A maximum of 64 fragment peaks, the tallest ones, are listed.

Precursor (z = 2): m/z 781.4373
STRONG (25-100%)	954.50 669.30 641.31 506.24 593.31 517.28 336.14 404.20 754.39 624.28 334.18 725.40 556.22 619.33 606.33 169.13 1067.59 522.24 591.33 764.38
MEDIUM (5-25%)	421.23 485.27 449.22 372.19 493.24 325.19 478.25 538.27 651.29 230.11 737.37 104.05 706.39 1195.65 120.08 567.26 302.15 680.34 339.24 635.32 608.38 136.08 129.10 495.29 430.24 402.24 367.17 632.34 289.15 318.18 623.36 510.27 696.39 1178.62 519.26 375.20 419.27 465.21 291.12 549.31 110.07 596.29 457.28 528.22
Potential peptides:
#1 LGPVQLPYTLLHPN: high
Mods: none
Formula: C74H116N18O19
Monoisotopic mass: 1560.8664 Da
Precursor error: -4.1 ppm
Bonds covered: 6 of 13
Peak identities: 110.07 [imm H], 136.08 [imm Y], 230.11 [y2], 367.17 [y3], 495.29 [b5], 608.38 [b6], 696.39 [y12++], 954.50 [y8], 1067.59 [y9], 1178.62 [y10-NH3], 1195.65 [y10]

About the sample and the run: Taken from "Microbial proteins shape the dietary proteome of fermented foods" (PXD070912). Recorded for this sample: material: tempeh; extract: SDS lysate, S-Trap tryptic peptides. The sample was digested using trypsin. Run on Orbitrap Exploris 480, fragmented with HCD.